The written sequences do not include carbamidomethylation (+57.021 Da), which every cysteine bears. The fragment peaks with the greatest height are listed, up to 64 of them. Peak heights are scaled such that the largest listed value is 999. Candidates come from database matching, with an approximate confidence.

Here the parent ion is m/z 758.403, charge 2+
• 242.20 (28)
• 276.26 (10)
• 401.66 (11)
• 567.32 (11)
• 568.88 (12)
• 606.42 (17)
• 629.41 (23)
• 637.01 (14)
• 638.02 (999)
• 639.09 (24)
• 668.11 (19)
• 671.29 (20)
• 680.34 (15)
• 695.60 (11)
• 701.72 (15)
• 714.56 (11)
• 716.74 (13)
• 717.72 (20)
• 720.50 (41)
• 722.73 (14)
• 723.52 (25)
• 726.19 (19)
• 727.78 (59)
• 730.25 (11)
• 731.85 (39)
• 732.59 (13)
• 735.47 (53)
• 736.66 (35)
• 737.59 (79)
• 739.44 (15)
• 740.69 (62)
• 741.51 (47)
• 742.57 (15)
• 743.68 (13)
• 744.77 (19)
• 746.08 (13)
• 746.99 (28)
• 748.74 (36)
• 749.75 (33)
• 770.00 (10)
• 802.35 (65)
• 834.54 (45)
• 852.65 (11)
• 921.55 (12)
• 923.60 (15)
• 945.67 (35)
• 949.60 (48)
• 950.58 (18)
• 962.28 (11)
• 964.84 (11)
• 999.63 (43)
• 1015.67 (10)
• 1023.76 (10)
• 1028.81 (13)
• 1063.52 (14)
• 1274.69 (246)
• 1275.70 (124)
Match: IQPNNPNFMLSLK
Estimated confidence: probable
PTMs: none | Calculated mass: 1514.7915 Da | Cleavages seen: 2 of 12 | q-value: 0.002 | Precursor neutral mass: 1514.791 Da | Order not fixed by the main ion series: I1-Q2, P3-N5, P6-K13
Identified fragments: 949.60 is y(8), 1274.69 is y(11), 638.02 is y(11)++, 720.50 is y(6)-H2O, 834.54 is y(7)-H2O, 950.58 is y(8) isotope, 1275.70 is y(11) isotope

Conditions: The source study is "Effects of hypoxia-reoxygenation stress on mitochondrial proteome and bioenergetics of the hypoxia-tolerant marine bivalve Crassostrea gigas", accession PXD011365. Origin (species): Magallana gigas. Sample details: material: gill mitochondria; extract: phosphoprotein-enriched mitochondrial proteins. Protein cleavage by trypsin. Fragment tolerance: 0.5 m/z.